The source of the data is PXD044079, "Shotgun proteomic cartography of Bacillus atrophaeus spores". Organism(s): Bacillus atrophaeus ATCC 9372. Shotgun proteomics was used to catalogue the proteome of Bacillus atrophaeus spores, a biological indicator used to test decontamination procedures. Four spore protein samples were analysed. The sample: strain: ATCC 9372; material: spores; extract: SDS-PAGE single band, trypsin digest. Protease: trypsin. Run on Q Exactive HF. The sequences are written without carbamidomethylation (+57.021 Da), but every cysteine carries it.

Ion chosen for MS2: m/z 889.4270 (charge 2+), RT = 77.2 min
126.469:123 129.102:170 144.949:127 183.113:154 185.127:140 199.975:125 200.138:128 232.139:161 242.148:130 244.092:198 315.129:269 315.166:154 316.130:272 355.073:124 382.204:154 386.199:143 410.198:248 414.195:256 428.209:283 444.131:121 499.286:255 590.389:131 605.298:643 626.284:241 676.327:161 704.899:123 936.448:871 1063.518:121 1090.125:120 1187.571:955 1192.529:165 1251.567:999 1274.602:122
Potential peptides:
* LAGADVPAM[Oxidation]PYAPTMEK, 0.90
Mass error: -1.8 ppm; Bonds covered: 7 of 16; Observed mass: 1776.839 Da
Annotation: y1-18 = 129.102, b2 = 185.127, b3 = 242.148, internal GAD = 244.092, internal AGAD = 315.129, internal PAM[Oxidation] = 316.130, b5-18 = 410.198, b5 = 428.209, y5 = 605.298, y11^2 = 626.284, y6 = 676.327, y8 = 936.448, y11-64 = 1187.571, y11 = 1251.567